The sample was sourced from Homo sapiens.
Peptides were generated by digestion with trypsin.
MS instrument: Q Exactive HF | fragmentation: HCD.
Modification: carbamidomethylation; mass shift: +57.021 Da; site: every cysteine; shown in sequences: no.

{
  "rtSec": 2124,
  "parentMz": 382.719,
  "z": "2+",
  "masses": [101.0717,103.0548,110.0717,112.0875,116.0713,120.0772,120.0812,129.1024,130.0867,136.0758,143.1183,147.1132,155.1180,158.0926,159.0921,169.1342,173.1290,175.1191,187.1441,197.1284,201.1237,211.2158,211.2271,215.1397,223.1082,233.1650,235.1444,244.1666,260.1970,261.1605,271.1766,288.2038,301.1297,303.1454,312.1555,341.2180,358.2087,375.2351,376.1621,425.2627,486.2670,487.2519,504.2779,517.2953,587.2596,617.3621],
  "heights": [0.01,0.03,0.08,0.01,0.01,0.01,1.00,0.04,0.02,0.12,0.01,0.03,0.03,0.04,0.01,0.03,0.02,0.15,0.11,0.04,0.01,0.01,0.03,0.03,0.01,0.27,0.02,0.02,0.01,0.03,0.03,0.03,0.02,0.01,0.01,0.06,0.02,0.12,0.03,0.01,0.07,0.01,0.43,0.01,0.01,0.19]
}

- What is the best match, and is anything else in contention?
  1. FISVGNK | 90%

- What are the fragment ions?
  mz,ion
120.0812,imm(F)
504.2779,b5+
233.1650,a2+
617.3621,y6+
486.2670,b5-H2O+
129.1024,y1-H2O+
147.1132,y1+
261.1605,b2+
173.1290,int(IS-CO)
130.0867,y1-NH3+
487.2519,y5-NH3+
201.1237,int(IS)

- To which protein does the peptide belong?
  Unconventional myosin-VI (MYO6, Q9UM54), residues 640 to 646.

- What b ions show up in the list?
  b2 and b5.

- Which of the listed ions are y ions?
  y1 and y6.